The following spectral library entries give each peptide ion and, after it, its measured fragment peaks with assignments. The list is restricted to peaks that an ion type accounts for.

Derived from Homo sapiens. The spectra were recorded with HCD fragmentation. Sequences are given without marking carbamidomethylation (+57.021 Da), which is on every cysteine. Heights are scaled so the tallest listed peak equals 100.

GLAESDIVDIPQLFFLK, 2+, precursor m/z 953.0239
120.08 17 immonium F
129.10 13 y1-H2O
130.09 9 y1-NH3
143.12 38 a2
147.11 13 y1
171.11 44 b2
173.09 13 internal AE-CO
201.09 45 internal AE
226.12 39 internal PQ
242.15 35 b3
260.20 12 y2
261.16 9 internal LF
288.12 12 internal AES
295.15 13 internal FF
339.20 33 internal IPQ
403.15 20 internal AESD
407.27 20 y3
486.27 19 internal PQLF
554.34 30 y4
573.25 11 b6
633.34 18 internal PQLFF
667.42 12 y5
668.33 11 b7-H2O
686.34 10 b7
746.43 16 internal PQLFFL
892.53 100 y7
1005.62 22 y8
1120.65 29 y9
1219.71 22 y10
ID confidence: almost certain